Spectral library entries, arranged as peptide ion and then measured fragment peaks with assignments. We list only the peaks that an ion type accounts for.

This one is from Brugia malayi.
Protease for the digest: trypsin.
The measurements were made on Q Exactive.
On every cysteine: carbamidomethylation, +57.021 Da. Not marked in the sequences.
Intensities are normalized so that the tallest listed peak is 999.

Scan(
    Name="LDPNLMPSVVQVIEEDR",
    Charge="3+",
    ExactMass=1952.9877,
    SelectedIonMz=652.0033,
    mz_values=[661.312, 212.102, 760.380, 175.118, 325.185, 548.228, 888.436, 684.334, 228.133, 419.185, 456.224, 185.091, 167.081, 290.144, 553.296, 635.831, 101.071, 104.053, 987.509, 158.092, 511.283, 284.159, 266.148, 102.055, 229.117, 200.138, 871.409, 440.211, 967.487, 201.122, 327.128],
    intensity_values=[999, 867, 615, 602, 545, 533, 459, 418, 386, 327, 303, 276, 274, 267, 247, 241, 238, 232, 219, 214, 191, 180, 169, 167, 151, 148, 144, 141, 139, 133, 128],
    label=["y5", "PN internal", "y6", "y1", "PNL internal", "y4", "y7", "b6", "NL internal", "y3", "PNLM internal", "PS internal", "PS-18 internal", "y2", "b5", "y11^2", "imm Q", "imm M", "y8", "y1-17", "PSVVQ internal", "PSV internal", "PSV-18 internal", "imm E", "b2", "NL-28 internal", "y7-17", "b4", "b9", "a2", "DPN internal"]
)
Conf.: almost certain, 99%

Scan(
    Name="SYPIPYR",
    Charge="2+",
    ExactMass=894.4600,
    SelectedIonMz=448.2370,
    mz_values=[223.107, 645.369, 435.233, 183.148, 136.075, 175.118, 323.188, 418.206, 211.143, 233.127, 251.102, 158.092, 548.316, 321.155, 261.122, 112.087],
    intensity_values=[999, 745, 679, 505, 475, 335, 319, 172, 161, 138, 102, 82, 72, 71, 57, 45],
    label=["a2", "y5", "y3", "PI-28 internal", "imm Y", "y1", "y5^2", "y3-17", "PI internal", "YP-28 internal", "b2", "y1-17", "y4", "y2-17", "YP internal", "imm R-17"]
)
Conf.: highly likely, 95%

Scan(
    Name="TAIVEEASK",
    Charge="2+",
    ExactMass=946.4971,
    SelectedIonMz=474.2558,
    mz_values=[145.097, 173.092, 662.335, 775.418, 563.267, 234.145, 305.182, 147.113, 185.165, 286.176, 129.102, 388.213, 229.118, 213.160, 434.225, 185.129, 102.055, 157.134, 358.162, 130.087, 545.255, 201.124, 201.087, 846.455, 342.200, 259.092, 429.198, 159.076],
    intensity_values=[999, 836, 655, 648, 407, 190, 167, 155, 143, 136, 136, 130, 123, 115, 110, 96, 94, 90, 76, 71, 70, 69, 66, 61, 56, 55, 47, 47],
    label=["a2", "b2", "y6", "y7", "y5", "y2", "y3", "y1", "IV-28 internal", "b3", "y1-18", "y7^2", "VE internal", "IV internal", "y4", "AI internal", "imm E", "AI-28 internal", "VEE internal", "y1-17", "y5-18", "VE-28 internal", "EA internal", "y8", "IVE internal", "EE internal", "VEEA internal", "AS internal"]
)
Conf.: almost certain, 99%

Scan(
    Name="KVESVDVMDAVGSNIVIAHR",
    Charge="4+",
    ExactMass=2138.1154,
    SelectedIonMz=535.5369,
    mz_values=[595.365, 104.053, 658.338, 496.297, 757.406, 966.545, 175.118, 383.214, 110.071, 483.776, 533.310, 626.340, 247.074, 187.071, 708.449, 312.177, 159.076, 568.829, 143.117, 318.111, 259.103, 543.311, 372.186, 691.860, 295.151, 822.487, 187.107, 215.101, 1003.474, 357.211, 202.081, 209.102, 171.112, 739.396, 909.521],
    intensity_values=[999, 876, 872, 824, 737, 704, 580, 520, 508, 477, 400, 383, 374, 291, 272, 243, 224, 224, 213, 212, 206, 182, 162, 160, 152, 151, 149, 138, 135, 134, 134, 132, 121, 120, 115],
    label=["y5", "imm M", "b6", "y4", "b7", "y9", "y1", "y3", "imm H", "y9^2", "y10^2", "y12^2", "MD internal", "DA internal", "y6", "y2", "DA-28 internal", "y11^2", "AV-28 internal", "MDA internal", "GSN internal", "b5", "GSNI internal", "y13^2", "y2-17", "y7", "SV internal", "VD internal", "b9", "b3", "SN internal", "AH internal", "AV internal", "b7-18", "y8"]
)
Conf.: almost certain, 99%